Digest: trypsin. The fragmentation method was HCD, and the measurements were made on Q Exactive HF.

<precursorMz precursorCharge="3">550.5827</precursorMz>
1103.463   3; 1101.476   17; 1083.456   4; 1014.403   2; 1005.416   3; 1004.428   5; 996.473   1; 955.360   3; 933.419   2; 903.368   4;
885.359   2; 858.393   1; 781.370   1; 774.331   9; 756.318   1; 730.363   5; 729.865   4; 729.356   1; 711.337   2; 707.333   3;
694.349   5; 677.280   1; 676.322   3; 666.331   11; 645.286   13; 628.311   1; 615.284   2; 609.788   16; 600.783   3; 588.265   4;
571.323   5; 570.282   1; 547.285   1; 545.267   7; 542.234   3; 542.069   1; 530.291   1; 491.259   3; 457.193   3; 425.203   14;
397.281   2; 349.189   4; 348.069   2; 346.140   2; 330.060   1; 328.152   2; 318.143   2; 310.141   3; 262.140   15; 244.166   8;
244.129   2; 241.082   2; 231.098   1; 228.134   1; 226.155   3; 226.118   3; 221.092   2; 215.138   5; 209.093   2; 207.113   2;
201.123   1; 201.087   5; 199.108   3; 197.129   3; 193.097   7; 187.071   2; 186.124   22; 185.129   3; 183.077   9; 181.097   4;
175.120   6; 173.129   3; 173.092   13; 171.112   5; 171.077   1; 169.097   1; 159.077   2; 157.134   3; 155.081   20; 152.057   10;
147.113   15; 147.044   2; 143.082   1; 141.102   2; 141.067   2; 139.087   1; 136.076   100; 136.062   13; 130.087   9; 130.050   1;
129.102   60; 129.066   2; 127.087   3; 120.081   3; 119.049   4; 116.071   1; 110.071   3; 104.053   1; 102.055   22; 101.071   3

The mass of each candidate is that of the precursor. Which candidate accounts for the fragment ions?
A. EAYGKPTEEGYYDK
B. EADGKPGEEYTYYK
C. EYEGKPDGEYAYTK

EAYGKPTEEGYYDK (A). Count of matched b and y ions: 11 for A, 4 for B and 2 for C.

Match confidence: 99%
Fragment assignments:
- 102.055: a1
- 129.102: y1-H2O
- 130.087: y1-NH3
- 136.076: imm Y
- 147.113: y1
- 159.077: internal EG-CO
- 171.112: internal PT-CO
- 173.092: a2
- 181.097: internal PT-H2O
- 183.077: b2-H2O
- 186.124: internal GK
- 187.071: internal EG
- 193.097: internal YG-CO
- 199.108: internal PT
- 201.087: b2
- 221.092: internal YG
- 226.155: internal KP
- 231.098: internal TE
- 244.129: y2-H2O
- 262.140: y2
- 310.141: internal PTE-H2O
- 328.152: internal PTE
- 346.140: b3-H2O
- 349.189: internal YGK
- 425.203: y3
- 457.193: internal PTEE
- 542.234: y9-H2O²⁺
- 588.265: y4
- 615.284: y10²⁺
- 628.311: b6-H2O
- 645.286: y5
- 677.280: internal PTEEGY
- 729.356: b7-H2O
- 756.318: y6-H2O
- 774.331: y6
- 858.393: b8-H2O
- 885.359: y7-H2O
- 903.368: y7
- 1004.428: y8
- 1083.456: y9-H2O
- 1101.476: y9